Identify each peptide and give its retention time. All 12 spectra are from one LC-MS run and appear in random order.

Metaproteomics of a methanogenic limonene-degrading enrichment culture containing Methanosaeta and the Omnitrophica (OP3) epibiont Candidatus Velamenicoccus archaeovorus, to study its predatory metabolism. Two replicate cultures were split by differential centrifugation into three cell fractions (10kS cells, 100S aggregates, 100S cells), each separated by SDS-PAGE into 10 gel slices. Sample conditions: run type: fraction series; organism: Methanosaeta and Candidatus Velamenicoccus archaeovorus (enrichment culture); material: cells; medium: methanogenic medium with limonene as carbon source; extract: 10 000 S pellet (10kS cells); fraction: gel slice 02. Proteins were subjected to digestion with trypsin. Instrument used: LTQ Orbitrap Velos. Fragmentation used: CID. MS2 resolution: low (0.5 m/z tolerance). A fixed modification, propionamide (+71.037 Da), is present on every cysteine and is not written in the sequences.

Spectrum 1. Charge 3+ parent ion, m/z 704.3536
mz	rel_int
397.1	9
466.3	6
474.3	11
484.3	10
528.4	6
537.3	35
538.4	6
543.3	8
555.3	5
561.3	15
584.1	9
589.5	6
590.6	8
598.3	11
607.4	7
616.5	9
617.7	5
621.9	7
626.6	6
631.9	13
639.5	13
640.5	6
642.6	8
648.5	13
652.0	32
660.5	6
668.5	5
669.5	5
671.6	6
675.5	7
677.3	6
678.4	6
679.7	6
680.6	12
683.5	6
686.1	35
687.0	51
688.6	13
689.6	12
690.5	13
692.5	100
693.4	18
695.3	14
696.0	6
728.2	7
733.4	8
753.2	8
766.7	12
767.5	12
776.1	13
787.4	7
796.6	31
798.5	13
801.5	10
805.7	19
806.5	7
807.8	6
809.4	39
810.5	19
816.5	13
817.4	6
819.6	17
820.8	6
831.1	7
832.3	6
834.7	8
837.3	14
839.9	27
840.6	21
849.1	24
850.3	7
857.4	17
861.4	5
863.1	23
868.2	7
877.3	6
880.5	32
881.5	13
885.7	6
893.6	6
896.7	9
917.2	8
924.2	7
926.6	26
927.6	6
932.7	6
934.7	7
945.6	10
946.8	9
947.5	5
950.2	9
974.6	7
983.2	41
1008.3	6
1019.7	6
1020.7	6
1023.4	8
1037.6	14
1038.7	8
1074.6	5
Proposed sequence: EATLSSQVEGTQATFSDVLK (99%)
Interpreted peaks:
b_19(2+)	983.2
y_7	809.4
b_13(2+)	652.0
y_8	880.5
b_18(2+)	926.6
y_16(2+)	849.1
y_7+i	810.5
y_15(2+)	805.7
b_16(2+)	819.6
y_5	561.3
b_8	816.5
b_8-H2O	798.5
b_15(2+)	776.1
y_8+i	881.5
y_12(2+)	648.5
y_4	474.3
b_5-H2O	484.3
b_9	945.6
y_11(2+)	584.1
b_4-H2O	397.1
b_12(2+)	616.5
y_5-H2O or b_11-H2O(2+)	543.3
b_8+i	817.4
y_10(2+)	555.3
RT: 59.4 min

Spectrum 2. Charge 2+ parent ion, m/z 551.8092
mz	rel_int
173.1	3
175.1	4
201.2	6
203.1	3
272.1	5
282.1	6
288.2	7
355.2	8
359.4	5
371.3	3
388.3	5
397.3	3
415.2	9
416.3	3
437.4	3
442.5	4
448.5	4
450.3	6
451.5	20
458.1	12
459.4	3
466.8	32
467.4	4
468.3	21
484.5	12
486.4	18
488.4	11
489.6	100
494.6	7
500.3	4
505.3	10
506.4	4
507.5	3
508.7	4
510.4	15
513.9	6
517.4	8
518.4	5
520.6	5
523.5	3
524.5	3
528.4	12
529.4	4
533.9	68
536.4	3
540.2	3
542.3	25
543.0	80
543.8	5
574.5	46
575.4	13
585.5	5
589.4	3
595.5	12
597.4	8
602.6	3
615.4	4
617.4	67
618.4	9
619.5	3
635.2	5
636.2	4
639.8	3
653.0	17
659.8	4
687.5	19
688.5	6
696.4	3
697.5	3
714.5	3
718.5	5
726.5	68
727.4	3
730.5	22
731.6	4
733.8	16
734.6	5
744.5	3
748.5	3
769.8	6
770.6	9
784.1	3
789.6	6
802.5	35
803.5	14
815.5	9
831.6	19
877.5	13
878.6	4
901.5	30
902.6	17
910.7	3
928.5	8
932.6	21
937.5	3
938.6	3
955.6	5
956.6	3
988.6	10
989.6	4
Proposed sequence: GITTIEEALR (99%)
Interpreted peaks:
parent-H2O(2+)	543.0
b_7-H2O	726.5
y_5	617.4
y_8(2+)	466.8
y_6	730.5
y_8	932.6
b_5-H2O	468.3
y_7	831.6
b_5	486.4
y_4	488.4
b_8	815.5
y_5+i	618.4
b_6-H2O	597.4
b_9	928.5
y_2	288.2
y_3	359.4
b_6	615.4
y_6+i	731.6
b_7	744.5
b_9-H2O	910.7
b_7-H2O+i	727.4
RT: 47.1 min

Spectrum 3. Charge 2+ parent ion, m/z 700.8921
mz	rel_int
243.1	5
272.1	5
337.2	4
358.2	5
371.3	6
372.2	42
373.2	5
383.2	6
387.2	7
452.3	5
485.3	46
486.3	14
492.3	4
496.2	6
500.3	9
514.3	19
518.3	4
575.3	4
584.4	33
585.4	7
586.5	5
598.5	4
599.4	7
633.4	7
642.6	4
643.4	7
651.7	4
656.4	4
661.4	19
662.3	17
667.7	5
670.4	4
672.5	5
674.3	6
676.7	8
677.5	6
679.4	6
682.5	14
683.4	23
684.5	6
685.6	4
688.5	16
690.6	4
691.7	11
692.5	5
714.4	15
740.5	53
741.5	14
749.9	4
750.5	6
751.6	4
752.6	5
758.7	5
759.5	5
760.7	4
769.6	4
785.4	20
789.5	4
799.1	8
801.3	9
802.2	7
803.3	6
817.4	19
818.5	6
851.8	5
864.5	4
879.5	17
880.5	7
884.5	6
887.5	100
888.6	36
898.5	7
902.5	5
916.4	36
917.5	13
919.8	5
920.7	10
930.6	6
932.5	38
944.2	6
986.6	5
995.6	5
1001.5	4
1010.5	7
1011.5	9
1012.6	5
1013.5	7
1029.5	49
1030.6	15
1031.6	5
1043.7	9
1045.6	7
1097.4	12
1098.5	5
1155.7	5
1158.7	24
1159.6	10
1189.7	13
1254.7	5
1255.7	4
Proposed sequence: LEDGVFGVVLPQK (99%)
Interpreted peaks:
y_8	887.5
y_7	740.5
b_10	1029.5
y_4	485.3
y_3	372.2
b_9	916.4
y_8+i	888.6
y_5	584.4
y_11	1158.7
y_6	683.4
b_8	817.4
b_5	514.3
b_6	661.4
b_10+i	1030.6
y_7+i	741.5
b_9+i	917.5
parent-H2O(2+)	691.7
y_11+i	1159.6
b_10-H2O	1011.5
y_10	1043.7
b_6-H2O	643.4
b_9-H2O	898.5
y_5+i	585.4
a_4	387.2
b_8+i	818.5
y_6+i	684.5
b_5-H2O	496.2
b_12	1254.7
b_10-H2O+i	1012.6
b_3	358.2
y_9	986.6
b_2	243.1
y_3+i	373.2
a_10	1001.5
b_12+i	1255.7
RT: 60.3 min

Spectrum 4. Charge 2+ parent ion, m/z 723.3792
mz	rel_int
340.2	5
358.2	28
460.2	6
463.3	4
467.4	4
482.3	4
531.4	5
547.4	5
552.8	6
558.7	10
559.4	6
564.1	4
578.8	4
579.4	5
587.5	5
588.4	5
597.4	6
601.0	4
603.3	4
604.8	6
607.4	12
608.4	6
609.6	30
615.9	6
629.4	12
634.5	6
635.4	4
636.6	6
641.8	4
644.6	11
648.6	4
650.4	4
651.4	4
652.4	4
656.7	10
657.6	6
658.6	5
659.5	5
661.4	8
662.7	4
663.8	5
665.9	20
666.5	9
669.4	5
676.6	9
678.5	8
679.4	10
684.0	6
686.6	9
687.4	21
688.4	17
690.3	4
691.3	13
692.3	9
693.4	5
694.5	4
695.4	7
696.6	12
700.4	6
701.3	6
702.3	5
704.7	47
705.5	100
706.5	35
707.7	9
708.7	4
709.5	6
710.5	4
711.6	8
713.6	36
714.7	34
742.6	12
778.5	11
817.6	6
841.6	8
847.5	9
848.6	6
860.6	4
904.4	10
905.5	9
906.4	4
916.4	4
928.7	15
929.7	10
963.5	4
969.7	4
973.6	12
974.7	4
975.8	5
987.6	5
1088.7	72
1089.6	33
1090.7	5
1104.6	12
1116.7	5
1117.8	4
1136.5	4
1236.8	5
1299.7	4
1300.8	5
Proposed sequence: DLTSTSVIRDPNK (90%)
Interpreted peaks:
b_10	1088.7
b_7	704.7
b_10+i	1089.6
y_11(2+)	609.6
y_3	358.2
y_12(2+)	665.9
y_8	928.7
y_5	629.4
y_6	742.6
b_9	973.6
y_8+i	929.7
b_7-H2O	686.6
y_7	841.6
b_8	817.6
b_6-H2O	587.5
y_10	1116.7
y_3-H2O	340.2
b_9+i	974.7
y_10+i	1117.8
b_12	1299.7
RT: 31.6 min

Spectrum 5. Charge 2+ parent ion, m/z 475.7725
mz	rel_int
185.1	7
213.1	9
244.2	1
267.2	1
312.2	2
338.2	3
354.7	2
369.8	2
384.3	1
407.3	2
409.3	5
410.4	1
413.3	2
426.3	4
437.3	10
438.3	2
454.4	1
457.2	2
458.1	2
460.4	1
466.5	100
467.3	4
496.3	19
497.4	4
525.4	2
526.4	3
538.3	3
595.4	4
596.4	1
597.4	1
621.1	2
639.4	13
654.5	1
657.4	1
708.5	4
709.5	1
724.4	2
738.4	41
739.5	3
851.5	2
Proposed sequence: VLVTMYPK (99%)
Interpreted peaks:
parent-H2O(2+)	466.5
y_6	738.4
y_5	639.4
b_2	213.1
a_2	185.1
y_7(2+)	426.3
y_6+i	739.5
b_5-H2O	526.4
y_4	538.3
b_3	312.2
b_4	413.3
y_3	407.3
RT: 34.6 min

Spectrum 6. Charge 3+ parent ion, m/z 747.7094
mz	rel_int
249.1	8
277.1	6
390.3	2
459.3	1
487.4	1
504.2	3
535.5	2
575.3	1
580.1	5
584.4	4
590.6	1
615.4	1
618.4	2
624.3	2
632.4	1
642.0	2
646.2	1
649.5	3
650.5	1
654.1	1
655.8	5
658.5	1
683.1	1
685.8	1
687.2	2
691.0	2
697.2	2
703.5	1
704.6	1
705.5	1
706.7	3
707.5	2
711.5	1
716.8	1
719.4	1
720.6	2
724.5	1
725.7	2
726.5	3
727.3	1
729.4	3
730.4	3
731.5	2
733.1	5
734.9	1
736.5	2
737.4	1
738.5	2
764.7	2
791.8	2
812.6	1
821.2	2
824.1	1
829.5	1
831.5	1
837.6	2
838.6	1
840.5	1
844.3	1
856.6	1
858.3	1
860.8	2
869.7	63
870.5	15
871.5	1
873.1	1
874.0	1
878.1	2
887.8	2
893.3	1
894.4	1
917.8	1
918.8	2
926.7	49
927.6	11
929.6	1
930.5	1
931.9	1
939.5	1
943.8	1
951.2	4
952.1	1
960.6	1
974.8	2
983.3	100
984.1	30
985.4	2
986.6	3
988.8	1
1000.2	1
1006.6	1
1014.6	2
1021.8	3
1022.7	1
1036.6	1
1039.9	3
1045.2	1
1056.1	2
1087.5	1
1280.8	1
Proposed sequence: YIINPLDDVETKEM[Oxidation]IEFR (99%)
Interpreted peaks:
y_16(2+)	983.3
y_14(2+)	869.7
y_15(2+)	926.7
a_2	249.1
b_2	277.1
y_14(3+)	580.1
y_16(3+)	655.8
b_5-NH3	584.4
y_10(2+)	649.5
b_4	504.2
y_11(2+)	706.7
y_17(2+)	1039.9
y_12(2+)	764.7
y_13(2+)	821.2
RT: 62.9 min

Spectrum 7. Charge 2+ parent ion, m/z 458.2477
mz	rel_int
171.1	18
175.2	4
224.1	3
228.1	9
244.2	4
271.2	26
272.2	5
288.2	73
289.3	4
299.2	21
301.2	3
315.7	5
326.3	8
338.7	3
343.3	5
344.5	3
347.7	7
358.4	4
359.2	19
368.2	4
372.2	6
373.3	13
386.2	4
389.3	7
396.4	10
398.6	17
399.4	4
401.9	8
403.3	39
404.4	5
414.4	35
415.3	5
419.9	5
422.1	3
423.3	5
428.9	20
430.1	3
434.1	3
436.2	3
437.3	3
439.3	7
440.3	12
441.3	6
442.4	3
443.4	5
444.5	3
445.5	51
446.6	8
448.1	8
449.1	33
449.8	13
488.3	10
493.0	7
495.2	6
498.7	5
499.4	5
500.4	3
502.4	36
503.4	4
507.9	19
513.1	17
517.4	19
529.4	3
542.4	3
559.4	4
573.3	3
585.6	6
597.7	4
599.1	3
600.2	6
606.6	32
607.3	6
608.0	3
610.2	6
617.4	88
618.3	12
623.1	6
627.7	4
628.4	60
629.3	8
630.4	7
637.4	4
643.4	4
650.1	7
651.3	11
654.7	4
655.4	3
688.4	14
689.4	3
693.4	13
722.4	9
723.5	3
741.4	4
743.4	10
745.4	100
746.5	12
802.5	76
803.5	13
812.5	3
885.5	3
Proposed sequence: LGGADVDLR (99%)
Interpreted peaks:
y_7	745.4
y_5	617.4
y_8	802.5
y_2	288.2
b_7	628.4
y_3	403.3
y_4	502.4
b_5	414.4
parent-H2O(2+)	449.1
y_2-NH3 or a_4	271.2
b_4	299.2
b_2	171.1
y_6	688.4
y_7(2+)	373.3
y_8+i	803.5
y_7+i	746.5
y_5+i	618.3
b_3	228.1
b_7+i	629.3
y_3+i	404.4
b_5+i	415.3
y_1	175.2
y_4+i	503.4
b_8	741.4
y_6+i	689.4
RT: 30.1 min

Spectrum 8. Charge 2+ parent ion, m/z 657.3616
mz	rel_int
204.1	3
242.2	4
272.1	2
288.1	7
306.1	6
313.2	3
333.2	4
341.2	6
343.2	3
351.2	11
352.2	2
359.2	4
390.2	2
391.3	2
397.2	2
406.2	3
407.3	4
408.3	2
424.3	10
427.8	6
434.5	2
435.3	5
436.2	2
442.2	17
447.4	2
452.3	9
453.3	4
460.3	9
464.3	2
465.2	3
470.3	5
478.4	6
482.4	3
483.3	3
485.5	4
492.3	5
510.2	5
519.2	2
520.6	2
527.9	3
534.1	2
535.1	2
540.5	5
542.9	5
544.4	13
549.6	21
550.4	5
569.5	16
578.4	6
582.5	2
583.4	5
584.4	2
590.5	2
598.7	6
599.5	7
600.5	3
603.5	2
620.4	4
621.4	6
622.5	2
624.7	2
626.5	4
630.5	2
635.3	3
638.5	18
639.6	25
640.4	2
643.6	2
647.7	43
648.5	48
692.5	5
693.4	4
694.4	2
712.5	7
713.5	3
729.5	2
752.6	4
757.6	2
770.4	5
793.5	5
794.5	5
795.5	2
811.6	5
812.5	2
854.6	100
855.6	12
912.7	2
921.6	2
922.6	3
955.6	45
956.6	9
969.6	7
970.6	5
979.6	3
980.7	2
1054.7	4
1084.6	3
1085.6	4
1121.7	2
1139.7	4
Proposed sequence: TGTVTPNVGQAIR (99%)
Interpreted peaks:
y_8	854.6
parent-H2O(2+)	648.5
y_9	955.6
b_5-H2O	442.2
y_11-H2O(2+)	569.5
y_5	544.4
y_8+i	855.6
y_9+i	956.6
b_5	460.3
y_4-NH3	470.3
b_8	770.4
b_3-H2O	242.2
b_12	1139.7
y_10	1054.7
y_7	757.6
b_12-H2O	1121.7
RT: 29.3 min

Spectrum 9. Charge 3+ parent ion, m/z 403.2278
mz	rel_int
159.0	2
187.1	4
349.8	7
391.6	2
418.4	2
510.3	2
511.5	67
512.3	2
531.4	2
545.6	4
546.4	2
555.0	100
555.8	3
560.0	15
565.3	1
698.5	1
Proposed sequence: VSGEHPILIDK (99%)
Interpreted peaks:
y_10(2+)	555.0
y_9(2+)	511.5
y_6(2+)	349.8
b_2	187.1
a_2	159.0
b_5	510.3
y_6	698.5
RT: 25.1 min

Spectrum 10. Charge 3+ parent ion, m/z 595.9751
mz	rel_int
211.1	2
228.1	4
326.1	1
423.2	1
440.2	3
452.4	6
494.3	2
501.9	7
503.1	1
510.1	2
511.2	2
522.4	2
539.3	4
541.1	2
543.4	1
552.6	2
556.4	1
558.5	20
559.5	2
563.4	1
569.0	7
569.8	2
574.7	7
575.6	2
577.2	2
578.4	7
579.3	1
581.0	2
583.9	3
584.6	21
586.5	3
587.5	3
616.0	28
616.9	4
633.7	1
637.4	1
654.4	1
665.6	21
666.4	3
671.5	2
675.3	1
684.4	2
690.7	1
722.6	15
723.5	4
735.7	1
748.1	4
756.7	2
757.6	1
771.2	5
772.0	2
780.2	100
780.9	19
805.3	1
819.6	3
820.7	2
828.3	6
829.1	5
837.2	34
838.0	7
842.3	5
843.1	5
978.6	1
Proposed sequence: LNDNVDIVGM[Oxidation]RPEIGK (99%)
Interpreted peaks:
y_14(2+)	780.2
y_15(2+)	837.2
y_11(2+)	616.0
y_12(2+)	665.6
y_10(2+) or y_15(3+)	558.5
y_13(2+)	722.6
y_9(2+)	501.9
y_8(2+)	452.4
b_5-NH3	539.3
b_2	228.1
b_4-NH3	440.2
RT: 38.8 min

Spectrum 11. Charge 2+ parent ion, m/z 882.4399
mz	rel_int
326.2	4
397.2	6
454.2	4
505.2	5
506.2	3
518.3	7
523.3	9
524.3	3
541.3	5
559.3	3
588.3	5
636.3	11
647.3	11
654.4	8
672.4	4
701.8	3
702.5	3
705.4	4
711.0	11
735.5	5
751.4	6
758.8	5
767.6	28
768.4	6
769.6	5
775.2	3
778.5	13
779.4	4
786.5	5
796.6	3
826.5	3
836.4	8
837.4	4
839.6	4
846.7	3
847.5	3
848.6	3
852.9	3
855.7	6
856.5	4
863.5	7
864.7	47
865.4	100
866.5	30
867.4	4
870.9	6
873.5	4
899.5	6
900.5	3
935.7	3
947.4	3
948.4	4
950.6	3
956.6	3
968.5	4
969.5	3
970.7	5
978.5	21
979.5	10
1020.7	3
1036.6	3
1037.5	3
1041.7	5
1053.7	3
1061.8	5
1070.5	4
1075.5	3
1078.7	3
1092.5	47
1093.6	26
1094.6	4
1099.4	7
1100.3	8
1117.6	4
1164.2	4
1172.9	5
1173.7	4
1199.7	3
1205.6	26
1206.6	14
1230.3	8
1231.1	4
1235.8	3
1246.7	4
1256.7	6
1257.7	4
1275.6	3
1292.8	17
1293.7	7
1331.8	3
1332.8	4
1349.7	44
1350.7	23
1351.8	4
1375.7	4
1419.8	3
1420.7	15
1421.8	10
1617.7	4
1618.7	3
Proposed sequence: ETLAGSLNISMEELEK (99%)
Interpreted peaks:
y_7	865.4
y_9	1092.5
y_12	1349.7
y_7+i	866.5
y_14(2+)	767.6
y_10	1205.6
y_9+i	1093.6
y_12+i	1350.7
y_8	978.5
y_11	1292.8
y_13	1420.7
y_10+i	1206.6
y_6	778.5
y_13(2+)	711.0
y_5	647.3
y_8+i	979.5
y_13+i	1421.8
b_7-H2O	654.4
y_11+i	1293.7
y_4	518.3
b_4-H2O	397.2
b_9	899.5
b_6-H2O	541.3
b_8	786.5
b_3-H2O	326.2
b_12	1246.7
y_12-NH3	1332.8
b_5-H2O	454.2
b_15	1617.7
b_10-H2O	968.5
b_13	1375.7
b_11	1117.6
b_7	672.4
y_6+i	779.4
y_9-NH3	1075.5
b_9+i	900.5
b_6	559.3
b_15+i	1618.7
RT: 64.2 min

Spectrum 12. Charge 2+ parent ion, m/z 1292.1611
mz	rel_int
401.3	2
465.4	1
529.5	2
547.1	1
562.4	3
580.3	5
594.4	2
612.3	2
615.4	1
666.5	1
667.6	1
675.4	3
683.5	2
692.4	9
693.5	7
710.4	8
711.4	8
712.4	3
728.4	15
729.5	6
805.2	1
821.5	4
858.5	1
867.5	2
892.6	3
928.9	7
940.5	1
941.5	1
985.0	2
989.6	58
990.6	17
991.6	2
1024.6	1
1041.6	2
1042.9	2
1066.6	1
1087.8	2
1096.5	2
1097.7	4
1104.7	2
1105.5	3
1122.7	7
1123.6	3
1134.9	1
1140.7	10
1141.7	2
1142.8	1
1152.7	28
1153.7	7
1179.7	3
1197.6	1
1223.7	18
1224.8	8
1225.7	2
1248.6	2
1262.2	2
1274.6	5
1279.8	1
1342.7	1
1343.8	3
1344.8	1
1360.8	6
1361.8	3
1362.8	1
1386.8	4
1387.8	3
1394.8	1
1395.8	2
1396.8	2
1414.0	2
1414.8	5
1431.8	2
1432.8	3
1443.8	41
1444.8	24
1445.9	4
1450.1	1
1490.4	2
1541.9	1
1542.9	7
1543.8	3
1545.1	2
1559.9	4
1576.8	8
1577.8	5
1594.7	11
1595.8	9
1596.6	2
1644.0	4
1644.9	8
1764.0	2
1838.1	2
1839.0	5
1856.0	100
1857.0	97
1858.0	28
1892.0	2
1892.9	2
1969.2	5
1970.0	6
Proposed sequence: AGATTVNIPDTVGYAYPAEYGALIR (99%)
Interpreted peaks:
y_17	1856.0
y_17+i	1857.0
y_9	989.6
y_13	1443.8
y_10	1152.7
y_13+i	1444.8
y_11	1223.7
y_9+i	990.6
b_8	728.4
b_16	1594.7
b_12	1140.7
b_16+i	1595.8
y_6	692.4
b_8-NH3	711.4
y_11+i	1224.8
b_8-H2O	710.4
b_16-H2O	1576.8
y_14	1542.9
y_10+i	1153.7
b_12-H2O	1122.7
y_18+i	1970.0
b_8+i	729.5
b_14	1360.8
y_18	1969.2
b_15-NH3	1414.8
y_17-NH3	1839.0
y_15	1644.0
y_12	1386.8
y_7	821.5
y_6-NH3	675.4
y_14+i	1543.8
b_14+i	1361.8
y_8	892.6
b_13-H2O	1179.7
b_14-NH3	1343.8
y_12+i	1387.8
b_8-NH3+i	712.4
b_15	1431.8
b_19	1892.0
b_19+i	1892.9
b_12+i	1141.7
y_3	401.3
b_7	615.4
b_13	1197.6
b_14-NH3+i	1344.8
b_14-H2O	1342.7
b_10	940.5
RT: 66.2 min